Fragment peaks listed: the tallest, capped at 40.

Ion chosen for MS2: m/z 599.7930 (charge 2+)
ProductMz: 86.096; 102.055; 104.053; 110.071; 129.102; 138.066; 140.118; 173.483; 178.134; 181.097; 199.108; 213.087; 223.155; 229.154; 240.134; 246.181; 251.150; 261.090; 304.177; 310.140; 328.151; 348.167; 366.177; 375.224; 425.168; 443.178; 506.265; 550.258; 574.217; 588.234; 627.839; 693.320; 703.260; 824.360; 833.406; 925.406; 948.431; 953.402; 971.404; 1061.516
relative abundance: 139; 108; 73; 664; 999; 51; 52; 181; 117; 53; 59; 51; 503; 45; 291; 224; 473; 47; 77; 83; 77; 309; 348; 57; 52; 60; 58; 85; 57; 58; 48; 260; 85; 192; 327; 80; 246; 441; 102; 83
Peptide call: HLDPTEMEKV
ID confidence: 0.99
Mods: none
Monoisotopic mass: 1197.5700 Da
Explained intensity: 70%
Bonds covered: 6 of 9
Protein match: Heat shock 70 kDa protein 4L (HSPA4L, O95757)
Residues: 728-737
Protein's organism: Homo sapiens
Neutral mass: 1197.571 Da
Order not shown by the fragments: P4-E6, K9-V10
Peak assignments: 86.10 [immonium L/I]; 102.06 [immonium E]; 104.05 [immonium M]; 110.07 [immonium H]; 181.10 [internal PT-18]; 199.11 [internal PT]; 213.09 [internal DP]; 223.16 [a2]; 229.15 [y2-17]; 246.18 [y2]; 251.15 [b2]; 261.09 [internal EM]; 310.14 [internal PTE-18]; 328.15 [internal PTE]; 348.17 [b3-18]; 366.18 [b3]; 375.22 [y3]; 443.18 [internal DPTE]; 506.27 [y4]; 588.23 [internal PTEME]; 693.32 [b6]; 824.36 [b7]; 833.41 [y7]; 925.41 [a8]; 948.43 [y8]; 953.40 [b8]; 1061.52 [y9]

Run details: The sample analysed here came from Homo sapiens. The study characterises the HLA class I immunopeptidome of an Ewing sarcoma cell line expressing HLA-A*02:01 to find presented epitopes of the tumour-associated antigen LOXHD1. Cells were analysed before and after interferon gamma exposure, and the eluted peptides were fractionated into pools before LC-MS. Keep in mind that nobody digested this sample with a protease before measuring it. MS2 spectra: HCD, acquired on Orbitrap Fusion.